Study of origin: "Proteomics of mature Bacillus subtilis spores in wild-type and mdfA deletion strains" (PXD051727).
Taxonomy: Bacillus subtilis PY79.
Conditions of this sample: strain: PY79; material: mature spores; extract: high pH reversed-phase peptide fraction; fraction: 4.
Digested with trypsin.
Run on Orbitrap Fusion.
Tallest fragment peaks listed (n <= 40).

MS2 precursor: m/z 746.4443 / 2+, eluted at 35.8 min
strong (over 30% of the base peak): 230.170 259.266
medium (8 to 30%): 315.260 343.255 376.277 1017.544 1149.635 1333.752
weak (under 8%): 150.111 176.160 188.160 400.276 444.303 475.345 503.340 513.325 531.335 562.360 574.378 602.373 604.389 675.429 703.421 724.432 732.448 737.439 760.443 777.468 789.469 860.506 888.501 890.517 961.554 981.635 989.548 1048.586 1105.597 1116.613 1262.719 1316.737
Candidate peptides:
1) [TMT6plex]-ITSATGQEVK[TMT6plex] (99%)
PTMs: a TMT 6/10/11-plex tag on the N-terminus and a TMT 6/10/11-plex tag on K10
Formula: C59[13C]8H116N14[15N]2O21
Calculated mass: 1490.8710 Da
Mass error: +2.0 ppm
Intensity explained: 55%
Backbone bonds with an ion: 9 of 9
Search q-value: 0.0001
Protein: Swarming motility protein SwrC (swrC, O31501)
Position in protein: 800-809
Taxon: Bacillus subtilis
Observed mass: 1490.874 Da
Order not fixed by the main ion series: none
Fragment assignments: tag ion (230.170), a1 (315.260), b1 (343.255), y1 (376.277), b2 (444.303), y2 (475.345), a3 (503.340), b3-H2O (513.325), b3 (531.335), a4 (574.378), b4 (602.373), y3 (604.389), a5 (675.429), b5 (703.421), y4 (732.448), p-H2O++ (737.439), b6 (760.443), y5 (789.469), a7 (860.506), b7 (888.501), y6 (890.517), y7 (961.554), a8 (989.548), b8 (1017.544), y8 (1048.586), b9 (1116.613), y9 (1149.635)